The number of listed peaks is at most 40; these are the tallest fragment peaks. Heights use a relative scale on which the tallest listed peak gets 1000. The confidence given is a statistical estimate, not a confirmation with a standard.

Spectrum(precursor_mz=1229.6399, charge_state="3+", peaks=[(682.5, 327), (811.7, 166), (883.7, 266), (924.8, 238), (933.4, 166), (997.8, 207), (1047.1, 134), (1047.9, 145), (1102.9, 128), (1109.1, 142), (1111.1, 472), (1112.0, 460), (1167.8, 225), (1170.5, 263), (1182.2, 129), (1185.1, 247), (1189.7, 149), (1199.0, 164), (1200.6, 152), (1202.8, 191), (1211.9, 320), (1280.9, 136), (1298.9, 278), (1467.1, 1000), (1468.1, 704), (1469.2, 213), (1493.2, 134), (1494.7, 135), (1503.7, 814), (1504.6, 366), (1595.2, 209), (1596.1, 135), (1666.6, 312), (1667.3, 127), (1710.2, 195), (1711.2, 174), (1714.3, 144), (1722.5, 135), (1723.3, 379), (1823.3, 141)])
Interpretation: KEPLVVEEPAEVTASDAVLDQPASTLDAEPVELPK, 0.90
Chemical formula: C162H264N38O59
Calculated monoisotopic mass: 3685.8826 Da
Error: +4.1 ppm
Bonds covered: 14 of 34
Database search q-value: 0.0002
Source protein: Uncharacterized protein (SELMODRAFT_443333, D8S0I6)
Position in protein: 1324-1358
Species: Selaginella moellendorffii
Assigned peaks:
682.5 y6
811.7 y7
883.7 b17++
924.8 b8
933.4 b18++
997.8 y9
1047.1 b20++
1211.9 y11
1298.9 y12
1467.1 y14
1468.1 y14 isotope
1493.2 b14
1494.7 b29-H2O++
1503.7 b29++
1595.2 y15
1596.1 y15 isotope
1667.3 y32++
1710.2 y16
1711.2 y16 isotope
1722.5 b33++
1823.3 y17

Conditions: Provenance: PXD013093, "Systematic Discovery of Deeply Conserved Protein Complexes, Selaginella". The sample under study is from Selaginella moellendorffii. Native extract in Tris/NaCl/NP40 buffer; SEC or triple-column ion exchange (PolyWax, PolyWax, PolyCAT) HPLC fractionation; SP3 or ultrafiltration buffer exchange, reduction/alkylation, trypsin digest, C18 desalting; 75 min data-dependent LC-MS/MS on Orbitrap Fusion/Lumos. The sample: run type: fraction series; material: green tissue; extract: native protein extract, size exclusion chromatography; fraction: SEC fraction 04. The proteins underwent trypsin digestion. The measurements were made on Orbitrap Fusion Lumos. Fragments were measured at unit resolution, so match them within 0.5 m/z.